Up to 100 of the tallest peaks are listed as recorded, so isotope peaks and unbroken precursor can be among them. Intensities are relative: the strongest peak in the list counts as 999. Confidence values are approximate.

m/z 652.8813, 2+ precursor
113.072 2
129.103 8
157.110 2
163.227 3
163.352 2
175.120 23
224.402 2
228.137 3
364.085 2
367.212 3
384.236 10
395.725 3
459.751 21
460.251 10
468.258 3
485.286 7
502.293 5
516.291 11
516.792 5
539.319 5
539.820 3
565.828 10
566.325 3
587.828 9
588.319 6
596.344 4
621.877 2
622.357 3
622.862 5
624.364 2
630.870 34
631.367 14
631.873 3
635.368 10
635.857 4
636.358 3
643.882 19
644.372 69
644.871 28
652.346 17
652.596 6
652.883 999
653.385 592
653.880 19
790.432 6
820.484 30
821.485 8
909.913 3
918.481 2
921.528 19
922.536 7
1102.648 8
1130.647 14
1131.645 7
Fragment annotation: 157.110 y1-H2O; 175.120 y1; 228.137 b2; 367.212 b3-NH3; 384.236 b3; 395.725 b7++; 459.751 b8++; 460.251 b8++ iso1; 468.258 b4-NH3; 485.286 b4; 516.291 b9++; 516.792 b9++ iso1; 539.319 y9++; 539.820 y9++ iso1; 565.828 b10++; 566.325 b10++ iso1; 587.828 y10-NH3++; 596.344 y10++; 635.368 b6-H2O; 643.882 precursor-H2O++; 644.372 precursor-NH3++; 644.871 precursor-NH3++ iso1; 652.883 precursor++; 653.385 precursor++ iso1; 790.432 b7; 820.484 y7; 821.485 y7 iso1; 918.481 b8; 921.528 y8; 922.536 y8 iso1; 1102.648 a10; 1130.647 b10; 1131.645 b10 iso1
Suggested sequence: INRTPAHQIVR
ID confidence: firm, 99%
Formula: C56H97N21O15
Backbone bonds with an ion: 8 of 10
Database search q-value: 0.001
Protein match: Amino acid/amide ABC transporter ATP-binding protein 2, HAAT family (SAMN02745219_00933, A0A1M6DIN8)
Position in protein: 66-76
Precursor neutral mass: 1303.748 Da
Order taken from the database: P5-H7

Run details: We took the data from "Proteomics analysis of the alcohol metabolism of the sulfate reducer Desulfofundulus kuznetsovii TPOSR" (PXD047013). Species sampled: Desulfofundulus sp. TPOSR. Sample conditions: strain: TPOSR (DSM 110707); genome: GCF_011393055.1; material: cells; treatment: lactate (20 mM) as electron donor; time: mid-exponential phase. Digestion: trypsin. Acquisition details: instrument Orbitrap Exploris 480, fragmentation HCD.